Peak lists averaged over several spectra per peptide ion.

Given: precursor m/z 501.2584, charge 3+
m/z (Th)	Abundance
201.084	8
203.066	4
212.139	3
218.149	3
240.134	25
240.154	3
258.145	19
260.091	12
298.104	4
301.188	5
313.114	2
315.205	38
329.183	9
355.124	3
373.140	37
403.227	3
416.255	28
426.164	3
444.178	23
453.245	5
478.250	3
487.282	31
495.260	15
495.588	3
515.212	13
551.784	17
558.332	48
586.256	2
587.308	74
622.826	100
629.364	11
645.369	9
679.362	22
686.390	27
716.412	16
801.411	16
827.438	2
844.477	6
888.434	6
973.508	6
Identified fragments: AE internal (201.084); y2+ (218.149); b3-H2O+ (240.134); b3+ (258.145); a4+ (301.188); b4+ (329.183); y4+ (403.227); y13+++ (453.245); y9-H2O++ (478.250); p-H2O+++ (495.260); p-NH3+++ (495.588); y10++ (551.784); y11++ (587.308); y12++ (622.826); y6+ (645.369); y13++ (679.362); y7+ (716.412); y8-NH3+ (827.438); y8+ (844.477); y9+ (973.508)
Putative peptide: GSLAAEEQANKANAK
Probability correct: 0.99
Formula: C61H104N20O24
Theoretical neutral mass: 1500.7532 Da
Stretches of unproven order: G1-S2, N10-K11, A12-N13, A14-K15

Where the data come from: Material from Zea mays was analysed. How were the ions fragmented? By CID.